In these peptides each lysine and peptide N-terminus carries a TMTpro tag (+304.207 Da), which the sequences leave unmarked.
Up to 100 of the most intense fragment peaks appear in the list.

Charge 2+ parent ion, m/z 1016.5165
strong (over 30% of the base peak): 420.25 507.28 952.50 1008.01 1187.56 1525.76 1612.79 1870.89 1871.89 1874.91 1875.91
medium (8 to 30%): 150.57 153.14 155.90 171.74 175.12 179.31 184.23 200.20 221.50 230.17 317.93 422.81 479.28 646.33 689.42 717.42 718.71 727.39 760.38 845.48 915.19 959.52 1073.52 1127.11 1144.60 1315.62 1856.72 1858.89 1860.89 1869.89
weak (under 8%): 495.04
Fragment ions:
y1	175.12
y6	646.33
y7	760.38
y10	1073.52
y12	1187.56
y13	1315.62
y15	1525.76
y16	1612.79
b1	420.25
b2	507.28
b4	717.42
b5	845.48
b7	959.52
b9	1144.60
a2	479.28
a4	689.42
parent-NH3++	1008.01
Candidates, best first:
* DSPLQGGGQQNSQAGQR [99%]
PTMs: only the fixed ones | Calculated mass: 2031.0054 Da | Precursor error: +6.4 ppm | Share of listed intensity explained: 52% | Order taken from the database: P3-L4, G8-Q9, S12-Q16

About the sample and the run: This one is from Mus musculus. The study examines how protein solubility in mouse cerebellum changes with age, profiling soluble and insoluble (insolubilome) tissue fractions. Samples were pooled in one 18-plex TMT set, and each run is one basic pH reverse phase fraction of that pooled mix. Peptides were produced with trypsin as the protease. Spectra were acquired by HCD fragmentation; the instrument was Orbitrap Exploris 480.